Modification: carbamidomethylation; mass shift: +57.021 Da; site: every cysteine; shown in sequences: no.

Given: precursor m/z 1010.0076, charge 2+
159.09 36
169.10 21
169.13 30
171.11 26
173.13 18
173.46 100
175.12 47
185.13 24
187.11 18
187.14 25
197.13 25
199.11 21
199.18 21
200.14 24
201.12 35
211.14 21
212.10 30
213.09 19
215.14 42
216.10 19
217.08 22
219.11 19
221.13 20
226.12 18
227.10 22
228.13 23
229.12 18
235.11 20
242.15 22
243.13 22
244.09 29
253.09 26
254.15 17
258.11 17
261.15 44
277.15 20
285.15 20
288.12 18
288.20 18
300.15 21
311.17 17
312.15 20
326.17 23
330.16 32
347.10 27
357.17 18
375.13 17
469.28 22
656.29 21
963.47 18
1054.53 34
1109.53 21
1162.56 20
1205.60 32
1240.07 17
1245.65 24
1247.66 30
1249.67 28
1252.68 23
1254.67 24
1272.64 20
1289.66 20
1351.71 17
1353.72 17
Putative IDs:
1. ITDAFAQEDANIENLINK (weak, 60%)
2. another sequence or form (weak, 40%)
Neutral mass: 2018.001 Da
Matched peaks: a2 187.14, b2-H2O 197.13, b2 215.14, y2 261.15, b3-H2O 312.15, b3 330.16, y11 1272.64

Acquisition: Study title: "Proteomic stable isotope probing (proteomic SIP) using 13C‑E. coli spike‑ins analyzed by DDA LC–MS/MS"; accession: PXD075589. Conditions of this sample: organism: mouse gut microbiome with Escherichia coli spike-in; material: feces peptides spiked with E. coli peptides; treatment: 13C-labeled E. coli peptide spike-in; dose: 50 atom% 13C. The proteins underwent trypsin digestion. MS/MS on Orbitrap Fusion, fragmentation by HCD.